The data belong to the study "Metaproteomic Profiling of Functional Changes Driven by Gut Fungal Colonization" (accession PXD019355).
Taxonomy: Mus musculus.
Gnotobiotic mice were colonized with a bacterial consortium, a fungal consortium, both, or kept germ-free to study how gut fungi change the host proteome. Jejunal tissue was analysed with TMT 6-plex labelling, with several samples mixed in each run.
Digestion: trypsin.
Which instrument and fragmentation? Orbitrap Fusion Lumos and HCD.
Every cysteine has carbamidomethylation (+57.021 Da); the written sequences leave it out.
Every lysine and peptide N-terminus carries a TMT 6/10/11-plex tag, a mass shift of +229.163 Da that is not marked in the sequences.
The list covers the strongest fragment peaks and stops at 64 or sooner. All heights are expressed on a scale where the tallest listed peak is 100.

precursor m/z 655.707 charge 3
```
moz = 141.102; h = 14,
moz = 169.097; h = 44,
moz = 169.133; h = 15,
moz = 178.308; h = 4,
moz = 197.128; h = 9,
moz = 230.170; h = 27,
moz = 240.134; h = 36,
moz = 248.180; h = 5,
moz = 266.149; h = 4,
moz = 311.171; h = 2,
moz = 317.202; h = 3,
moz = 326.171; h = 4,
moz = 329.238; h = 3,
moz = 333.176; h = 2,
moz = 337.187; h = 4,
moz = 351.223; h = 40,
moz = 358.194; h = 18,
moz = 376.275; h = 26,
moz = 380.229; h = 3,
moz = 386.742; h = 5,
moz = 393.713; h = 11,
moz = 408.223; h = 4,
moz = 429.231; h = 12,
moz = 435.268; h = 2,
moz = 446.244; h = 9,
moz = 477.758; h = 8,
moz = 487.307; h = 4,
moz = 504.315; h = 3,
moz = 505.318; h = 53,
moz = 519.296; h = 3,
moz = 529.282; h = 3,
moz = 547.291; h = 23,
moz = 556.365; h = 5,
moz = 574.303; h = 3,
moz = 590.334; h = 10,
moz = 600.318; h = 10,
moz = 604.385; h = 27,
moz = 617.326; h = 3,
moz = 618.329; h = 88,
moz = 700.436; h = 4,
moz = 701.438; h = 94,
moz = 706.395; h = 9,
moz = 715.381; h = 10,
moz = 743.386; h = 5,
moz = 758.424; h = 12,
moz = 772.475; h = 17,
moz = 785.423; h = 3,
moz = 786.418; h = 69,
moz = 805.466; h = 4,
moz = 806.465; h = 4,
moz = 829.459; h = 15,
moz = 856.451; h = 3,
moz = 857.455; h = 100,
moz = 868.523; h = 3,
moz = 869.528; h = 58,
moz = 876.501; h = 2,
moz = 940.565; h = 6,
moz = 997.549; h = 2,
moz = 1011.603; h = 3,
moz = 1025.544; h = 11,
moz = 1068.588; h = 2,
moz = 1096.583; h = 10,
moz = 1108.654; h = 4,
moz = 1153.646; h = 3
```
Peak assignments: 376.275 y1 +K; 505.318 y2 +E; 604.385 y3 +V; 701.438 y4 +P; 351.223 y4++; 772.475 y5 +A; 386.742 y5++; 869.528 y6 +P; 435.268 y6++; 940.565 y7 +A; 1011.603 y8 +A; 1108.654 y9 +P; 317.202 b1 +S; 446.244 b2 +E; 547.291 b3 +T; 618.329 b4 +A; 715.381 b5 +P; 786.418 b6 +A; 857.455 b7 +A; 1025.544 b9 +PA; 1096.583 b10 +A; 487.307 y2-H2O; 529.282 b3-H2O; 600.318 b4-H2O; 519.296 a3; 590.334 a4; 758.424 a6; 829.459 a7; 997.549 a9; 1068.588 a10; 141.102 internal AP-CO; 169.097 internal AP; 169.133 internal PV-CO; 197.128 internal PV; 240.134 internal APA; 266.149 internal PAP; 311.171 internal APAA; 326.171 internal PVE; 337.187 internal PAAP; 408.223 internal PAAPA; 230.170 cleaved tag
Assignment: SETAPAAPAAPAPVEK (secure, 99%)
Mods: only the fixed ones
Calculated monoisotopic mass: 1964.0984 Da
Matched intensity: 88%
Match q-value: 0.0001
From protein: Histone H1.3 (H1-3, P43277)
Location: 2-17
Taxon: Mus musculus
Order not fixed by the main ion series: none